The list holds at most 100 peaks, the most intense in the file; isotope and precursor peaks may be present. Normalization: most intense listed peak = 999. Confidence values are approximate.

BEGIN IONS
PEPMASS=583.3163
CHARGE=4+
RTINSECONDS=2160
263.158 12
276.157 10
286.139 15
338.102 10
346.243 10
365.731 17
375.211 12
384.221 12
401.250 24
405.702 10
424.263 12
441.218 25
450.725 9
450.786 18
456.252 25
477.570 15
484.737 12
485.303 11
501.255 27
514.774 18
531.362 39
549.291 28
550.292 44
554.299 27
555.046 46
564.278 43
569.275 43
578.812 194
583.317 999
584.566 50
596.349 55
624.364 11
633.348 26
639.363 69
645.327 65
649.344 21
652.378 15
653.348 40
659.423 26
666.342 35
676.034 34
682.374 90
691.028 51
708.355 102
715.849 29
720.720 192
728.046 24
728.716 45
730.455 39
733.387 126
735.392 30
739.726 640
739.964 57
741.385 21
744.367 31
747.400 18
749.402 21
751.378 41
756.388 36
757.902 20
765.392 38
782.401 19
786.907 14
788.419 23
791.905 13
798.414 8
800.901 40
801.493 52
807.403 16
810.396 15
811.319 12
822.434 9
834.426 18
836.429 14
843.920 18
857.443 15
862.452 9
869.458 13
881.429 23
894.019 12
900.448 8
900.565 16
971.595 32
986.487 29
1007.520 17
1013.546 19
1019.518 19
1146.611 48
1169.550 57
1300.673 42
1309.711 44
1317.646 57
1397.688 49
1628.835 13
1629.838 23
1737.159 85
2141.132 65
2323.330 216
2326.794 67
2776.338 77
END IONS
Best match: LGDEETVRKAMEAVAAQGKAKK - 0.99
Elemental formula: C98H172N30O33S
Calculated monoisotopic mass: 2329.2424 Da
Error: -2.7 ppm
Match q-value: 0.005
Source protein: Phosphoglycerate mutase (Cadr_000009383, A0A5N4DKB4)
Protein positions: 233-254
Taxon: Camelus dromedarius
Residues the ladder does not order: T6-R8, M11-E12, G18-K19, A20-K21
Identified fragments: 346.243 [y3], 531.362 [y5], 659.423 [y6], 730.455 [y7], 365.731 [y7^2+], 801.493 [y8], 401.250 [y8^2+], 900.565 [y9], 450.786 [y9^2+], 971.595 [y10], 894.019 [y17^2+], 596.349 [y17^3+], 639.363 [y18^3+], 682.374 [y19^3+], 720.720 [y20^3+], 739.726 [y21^3+], 555.046 [y21^4+], 286.139 [b3], 900.448 [b8], 450.725 [b8^2+], 514.774 [b9^2+], 550.292 [b10^2+], 715.849 [b13^2+], 477.570 [b13^3+], 765.392 [b14^2+], 800.901 [b15^2+], 836.429 [b16^2+], 728.716 [b21^3+], 756.388 [b14-18^2+], 791.905 [b15-18^2+], 1019.518 [b20-18^2+], 578.812 [parent-18^4+], 583.317 [parent^4+]

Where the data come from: The sample was prepared from Camelus dromedarius. Conditions of this sample: run type: fraction series; material: supraoptic nucleus; setting: summer; extract: aqueous 2,5-dihydroxybenzoic acid extract, C18 HPLC fraction. Enzyme: none (no digestion step). Mass spectrometer used: impact HD.